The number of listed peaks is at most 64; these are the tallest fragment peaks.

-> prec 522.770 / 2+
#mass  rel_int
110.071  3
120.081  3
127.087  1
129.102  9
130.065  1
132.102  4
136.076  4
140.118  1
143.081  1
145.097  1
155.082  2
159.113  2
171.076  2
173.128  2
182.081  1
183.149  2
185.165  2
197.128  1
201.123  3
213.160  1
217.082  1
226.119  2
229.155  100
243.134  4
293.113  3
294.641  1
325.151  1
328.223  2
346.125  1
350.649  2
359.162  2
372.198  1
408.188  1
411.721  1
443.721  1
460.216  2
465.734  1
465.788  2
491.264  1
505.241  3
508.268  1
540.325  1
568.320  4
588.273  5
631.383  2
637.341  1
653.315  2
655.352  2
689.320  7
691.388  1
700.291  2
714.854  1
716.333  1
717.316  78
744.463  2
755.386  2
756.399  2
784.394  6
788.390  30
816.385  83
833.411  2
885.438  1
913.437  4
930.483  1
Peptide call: SRDTQEVPL 99%
Modified residues: none
Explained intensity: 76%
Neutral mass: 1043.525 Da
Order not shown by the fragments: S1-T4
Fragment annotation: [(132.102, "y1"), (197.128, "int(VP)"), (217.082, "int(DT)"), (229.155, "y2"), (294.641, "b5++"), (328.223, "y3"), (350.649, "b6-NH3++"), (460.216, "b4"), (588.273, "b5"), (689.320, "a6"), (700.291, "b6-NH3"), (717.316, "b6"), (788.390, "a7"), (816.385, "b7"), (885.438, "a8"), (913.437, "b8")]

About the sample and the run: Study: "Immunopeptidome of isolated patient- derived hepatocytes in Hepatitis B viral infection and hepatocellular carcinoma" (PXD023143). The sample material stems from Homo sapiens. Recorded for this sample: extract: HLA-I bound peptides (immunoprecipitation). These peptides were analyzed without prior protease digestion. Spectra were acquired by HCD fragmentation; the instrument was Orbitrap Fusion Lumos.